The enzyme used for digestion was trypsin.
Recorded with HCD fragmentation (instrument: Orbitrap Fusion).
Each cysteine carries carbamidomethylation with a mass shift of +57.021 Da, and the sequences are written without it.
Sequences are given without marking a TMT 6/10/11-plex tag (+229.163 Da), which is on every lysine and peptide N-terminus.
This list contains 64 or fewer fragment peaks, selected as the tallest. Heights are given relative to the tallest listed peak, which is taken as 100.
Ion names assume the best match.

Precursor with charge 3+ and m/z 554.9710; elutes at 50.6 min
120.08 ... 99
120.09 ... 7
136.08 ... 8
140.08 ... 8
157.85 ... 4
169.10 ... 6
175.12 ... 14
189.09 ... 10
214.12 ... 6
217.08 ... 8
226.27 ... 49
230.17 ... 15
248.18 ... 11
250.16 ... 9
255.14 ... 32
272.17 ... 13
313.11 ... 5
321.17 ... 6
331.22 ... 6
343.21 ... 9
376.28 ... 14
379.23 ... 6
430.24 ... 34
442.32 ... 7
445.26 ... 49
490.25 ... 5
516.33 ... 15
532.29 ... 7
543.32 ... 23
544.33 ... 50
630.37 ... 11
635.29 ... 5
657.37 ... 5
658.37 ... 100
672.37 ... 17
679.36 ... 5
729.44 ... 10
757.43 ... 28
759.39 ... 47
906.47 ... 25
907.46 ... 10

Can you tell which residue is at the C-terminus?
Arginine, written R.

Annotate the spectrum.
175.12 y1 +R | 272.17 y2 +P | 343.21 y3 +A | 430.24 y4 +S | 543.32 y5 +L | 672.37 y6 +E | 759.39 y7 +S | 906.47 y8 +F | 331.22 b1 +T | 445.26 b2 +N | 544.33 b3 +V | 658.37 b4 +N | 757.43 b5 +V | 255.14 y2-NH3 | 516.33 a3 | 729.44 a5 | 169.10 int. AP | 189.09 int. SE-CO | 214.12 int. NV | 217.08 int. SE | 120.08 F immonium | 230.17 intact tag

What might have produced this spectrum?
TNVNVFSELSAPR (99%)

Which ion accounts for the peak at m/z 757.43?
m/z 757.43 is identified as b5, representing the first 5 residues (TNVNV), charge 1+.